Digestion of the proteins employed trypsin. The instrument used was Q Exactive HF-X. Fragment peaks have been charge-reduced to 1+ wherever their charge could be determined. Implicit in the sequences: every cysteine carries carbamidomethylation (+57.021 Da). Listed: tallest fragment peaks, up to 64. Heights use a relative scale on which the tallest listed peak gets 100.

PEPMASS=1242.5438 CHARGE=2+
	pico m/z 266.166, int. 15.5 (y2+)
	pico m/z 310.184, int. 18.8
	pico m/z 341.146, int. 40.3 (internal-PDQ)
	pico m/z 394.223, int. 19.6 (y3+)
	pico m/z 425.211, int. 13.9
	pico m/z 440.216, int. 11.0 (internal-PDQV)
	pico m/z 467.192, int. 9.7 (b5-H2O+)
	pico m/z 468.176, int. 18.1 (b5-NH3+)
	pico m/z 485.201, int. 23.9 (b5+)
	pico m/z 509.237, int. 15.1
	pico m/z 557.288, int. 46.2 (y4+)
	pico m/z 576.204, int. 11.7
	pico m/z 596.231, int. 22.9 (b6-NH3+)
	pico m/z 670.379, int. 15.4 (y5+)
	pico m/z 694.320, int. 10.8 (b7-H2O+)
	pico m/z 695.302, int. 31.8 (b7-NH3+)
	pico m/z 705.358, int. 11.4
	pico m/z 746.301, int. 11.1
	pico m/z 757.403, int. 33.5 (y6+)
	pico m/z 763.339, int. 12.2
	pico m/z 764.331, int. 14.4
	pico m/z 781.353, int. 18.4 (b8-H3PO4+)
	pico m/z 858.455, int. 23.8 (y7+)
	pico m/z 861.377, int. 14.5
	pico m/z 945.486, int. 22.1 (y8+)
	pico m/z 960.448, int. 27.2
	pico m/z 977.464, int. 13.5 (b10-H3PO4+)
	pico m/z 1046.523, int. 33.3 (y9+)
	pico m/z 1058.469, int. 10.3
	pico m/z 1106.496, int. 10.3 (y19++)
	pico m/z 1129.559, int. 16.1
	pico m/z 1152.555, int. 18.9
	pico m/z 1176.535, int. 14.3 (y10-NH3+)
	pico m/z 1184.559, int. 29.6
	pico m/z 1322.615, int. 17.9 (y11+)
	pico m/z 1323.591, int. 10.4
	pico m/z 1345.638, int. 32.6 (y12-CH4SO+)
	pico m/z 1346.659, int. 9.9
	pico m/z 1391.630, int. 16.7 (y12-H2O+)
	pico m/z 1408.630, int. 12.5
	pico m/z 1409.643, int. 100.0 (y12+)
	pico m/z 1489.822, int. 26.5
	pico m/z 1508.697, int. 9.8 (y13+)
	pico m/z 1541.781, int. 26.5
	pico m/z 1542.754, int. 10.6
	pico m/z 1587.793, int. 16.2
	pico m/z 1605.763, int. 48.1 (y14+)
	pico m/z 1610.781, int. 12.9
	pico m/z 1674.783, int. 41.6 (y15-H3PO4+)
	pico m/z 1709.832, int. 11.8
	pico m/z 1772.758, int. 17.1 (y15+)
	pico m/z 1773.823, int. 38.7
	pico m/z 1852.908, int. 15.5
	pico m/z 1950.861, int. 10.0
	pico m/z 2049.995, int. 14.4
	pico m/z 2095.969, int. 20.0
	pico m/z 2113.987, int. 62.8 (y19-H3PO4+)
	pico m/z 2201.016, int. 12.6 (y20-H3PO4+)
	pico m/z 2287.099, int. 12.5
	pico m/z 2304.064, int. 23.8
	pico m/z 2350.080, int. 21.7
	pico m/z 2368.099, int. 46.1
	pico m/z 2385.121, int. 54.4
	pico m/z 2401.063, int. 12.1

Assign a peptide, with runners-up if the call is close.
1) QGSPDQVS[Phospho]PVSEM[Oxidation]TSTSLYQDK[Label:2H(4)], probability 99%

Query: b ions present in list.
b5.